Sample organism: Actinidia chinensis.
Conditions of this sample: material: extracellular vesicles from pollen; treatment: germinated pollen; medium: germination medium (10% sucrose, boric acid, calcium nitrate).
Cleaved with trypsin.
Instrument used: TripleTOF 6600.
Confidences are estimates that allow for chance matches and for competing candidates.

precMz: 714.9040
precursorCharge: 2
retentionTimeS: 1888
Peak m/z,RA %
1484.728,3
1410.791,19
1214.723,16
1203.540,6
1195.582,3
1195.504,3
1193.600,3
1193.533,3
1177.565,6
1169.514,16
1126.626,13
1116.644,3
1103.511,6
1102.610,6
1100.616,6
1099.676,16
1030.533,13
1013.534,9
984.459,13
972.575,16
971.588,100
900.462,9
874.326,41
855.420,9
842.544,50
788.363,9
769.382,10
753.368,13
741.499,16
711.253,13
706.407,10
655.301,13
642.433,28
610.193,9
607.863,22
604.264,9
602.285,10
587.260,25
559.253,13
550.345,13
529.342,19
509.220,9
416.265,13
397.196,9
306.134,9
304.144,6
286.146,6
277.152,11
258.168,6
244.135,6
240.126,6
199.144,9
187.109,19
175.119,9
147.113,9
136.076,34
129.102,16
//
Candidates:
1. DVDKETVILLGAR, 0.99
Molecular formula: C62H109N17O21; Calculated mass: 1427.7984 Da; Intensity explained: 50%; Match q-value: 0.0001; Protein: Plasma membrane ATPase (CEY00_Acc26895, A0A2R6PVR0); Position in protein: 288-300; Neutral mass: 1427.793 Da
Ions assigned:
  175.119 y1
  187.109 a2
  286.146 y3-NH3
  416.265 y4
  529.342 y5
  550.345 y10 2+
  587.260 b5
  607.863 y11 2+
  642.433 y6
  706.407 prec-NH3 2+
  741.499 y7
  769.382 b7-H2O
  842.544 y8
  900.462 b8
  971.588 y9
  1013.534 b9
  1099.676 y10
  1126.626 b10
  1214.723 y11